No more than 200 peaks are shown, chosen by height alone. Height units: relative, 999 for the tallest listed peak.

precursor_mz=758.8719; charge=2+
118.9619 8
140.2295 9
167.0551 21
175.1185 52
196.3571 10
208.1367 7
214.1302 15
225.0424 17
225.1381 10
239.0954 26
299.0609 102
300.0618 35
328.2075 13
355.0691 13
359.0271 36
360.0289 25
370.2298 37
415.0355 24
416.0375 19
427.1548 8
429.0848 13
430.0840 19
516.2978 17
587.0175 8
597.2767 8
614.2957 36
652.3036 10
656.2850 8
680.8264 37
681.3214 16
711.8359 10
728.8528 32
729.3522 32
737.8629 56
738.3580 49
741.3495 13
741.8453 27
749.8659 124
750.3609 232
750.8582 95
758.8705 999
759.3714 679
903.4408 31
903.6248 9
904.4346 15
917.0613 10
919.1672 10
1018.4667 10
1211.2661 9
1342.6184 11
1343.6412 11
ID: GRREDYVGGQSHR
Certainty: 90%
Calculated monoisotopic mass: 1515.7291 Da; Error: +0.1 ppm; Share of listed intensity explained: 75%; Bond coverage: 5 of 12; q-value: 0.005; Protein: E3 ubiquitin-protein ligase RBBP6 (RBBP6, Q7Z6E9); Protein positions: 878-890; Measured neutral mass: 1515.729 Da; Residues the ladder does not order: G1-R2, Y6-H12
Labelled peaks:
175.1185  y1
903.4408  y8
1018.4667  y9
652.3036  y11++
214.1302  b2
370.2298  b3
614.2957  b5
1342.6184  b12
597.2767  b5-NH3
749.8659  parent-H2O++
750.3609  parent-NH3++
758.8705  parent++
750.8582  parent-NH3++ M+1
759.3714  parent++ M+1

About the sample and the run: The study covers Homo sapiens and Mus musculus. The proteins had been digested by trypsin. Analysis was carried out on Q Exactive.